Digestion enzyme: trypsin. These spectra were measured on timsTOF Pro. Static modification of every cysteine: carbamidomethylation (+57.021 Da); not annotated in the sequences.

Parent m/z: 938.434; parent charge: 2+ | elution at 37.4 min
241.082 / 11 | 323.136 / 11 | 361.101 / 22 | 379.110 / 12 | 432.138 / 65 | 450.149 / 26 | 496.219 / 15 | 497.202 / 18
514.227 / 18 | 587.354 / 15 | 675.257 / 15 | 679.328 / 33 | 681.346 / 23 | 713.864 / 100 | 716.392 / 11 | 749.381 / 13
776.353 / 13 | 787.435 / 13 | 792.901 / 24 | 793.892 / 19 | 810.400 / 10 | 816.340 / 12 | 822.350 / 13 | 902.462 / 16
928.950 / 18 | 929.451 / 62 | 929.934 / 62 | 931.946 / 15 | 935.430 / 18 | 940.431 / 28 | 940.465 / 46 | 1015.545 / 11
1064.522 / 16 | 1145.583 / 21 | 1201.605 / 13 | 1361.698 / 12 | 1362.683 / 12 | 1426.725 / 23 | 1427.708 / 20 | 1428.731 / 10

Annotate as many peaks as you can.
587.354 is y5, 716.392 is y6 +E, 787.435 is y7 +A, 902.462 is y8 +D, 1015.545 is y9 +I, 1201.605 is y11 +GE, 1426.725 is y13 +PQ, 713.864 is y13^2, 749.381 is y14^2 +A, 792.901 is y15^2 +S, 379.110 is b3 +CMS, 450.149 is b4 +A, 675.257 is b6 +PQ, 361.101 is b3-H2O, 432.138 is b4-H2O, 929.934 is prec-NH3^2

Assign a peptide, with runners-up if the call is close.
CMSAPQGEIDAETNKPK
Reliability: firm, 99%

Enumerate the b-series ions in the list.
b3, b4 and b6.

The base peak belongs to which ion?
The identity of the m/z 713.864 peak is y13^2: the last 13 residues (PQGEIDAETNKPK), charge 2+.